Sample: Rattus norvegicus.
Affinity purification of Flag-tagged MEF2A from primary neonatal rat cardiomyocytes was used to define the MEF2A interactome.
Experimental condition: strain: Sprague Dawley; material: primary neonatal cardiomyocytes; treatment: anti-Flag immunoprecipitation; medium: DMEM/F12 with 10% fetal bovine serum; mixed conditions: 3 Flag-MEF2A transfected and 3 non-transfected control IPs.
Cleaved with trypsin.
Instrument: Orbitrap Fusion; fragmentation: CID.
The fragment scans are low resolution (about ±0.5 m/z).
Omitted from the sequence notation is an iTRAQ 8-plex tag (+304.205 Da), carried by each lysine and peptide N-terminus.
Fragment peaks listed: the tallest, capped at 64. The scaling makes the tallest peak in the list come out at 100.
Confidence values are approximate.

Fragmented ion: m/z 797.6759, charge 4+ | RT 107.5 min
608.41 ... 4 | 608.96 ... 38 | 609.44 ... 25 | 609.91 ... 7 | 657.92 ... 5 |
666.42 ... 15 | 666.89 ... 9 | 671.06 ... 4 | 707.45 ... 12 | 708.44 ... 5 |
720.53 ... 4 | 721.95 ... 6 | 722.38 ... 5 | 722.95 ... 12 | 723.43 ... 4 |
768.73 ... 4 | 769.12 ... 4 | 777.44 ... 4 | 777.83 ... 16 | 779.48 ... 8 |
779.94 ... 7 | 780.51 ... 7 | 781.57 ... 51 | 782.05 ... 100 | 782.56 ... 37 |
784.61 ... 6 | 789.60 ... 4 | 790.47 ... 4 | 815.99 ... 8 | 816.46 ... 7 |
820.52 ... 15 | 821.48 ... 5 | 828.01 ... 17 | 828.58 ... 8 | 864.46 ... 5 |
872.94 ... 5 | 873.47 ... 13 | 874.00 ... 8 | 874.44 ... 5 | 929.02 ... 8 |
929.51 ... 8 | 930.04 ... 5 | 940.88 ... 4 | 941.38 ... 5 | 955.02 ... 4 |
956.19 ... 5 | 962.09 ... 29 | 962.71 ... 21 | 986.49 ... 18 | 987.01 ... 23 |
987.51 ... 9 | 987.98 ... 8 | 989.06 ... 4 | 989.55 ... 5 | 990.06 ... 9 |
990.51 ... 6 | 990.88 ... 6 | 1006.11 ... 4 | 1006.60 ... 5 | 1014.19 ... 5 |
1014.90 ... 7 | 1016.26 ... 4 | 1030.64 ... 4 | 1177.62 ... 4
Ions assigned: y5^2 = 608.96, y6^2 = 666.42, y7^2 = 722.95, y9^2 = 873.47, y15^3 = 828.01, b4 = 707.45, b5 = 820.52, b7 = 1030.64, b8 = 1177.62, b11^2 = 779.48, b14^2 = 986.49, b4 M+1 = 708.44, b5 M+1 = 821.48
Leading candidate: SVSELPIM[Oxidation]HQDWLN[Deamidated]GKEFK
Reliability: probable
Modified residues: oxidation on M8 and deamidation on N14
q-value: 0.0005
Observed mass: 3186.674 Da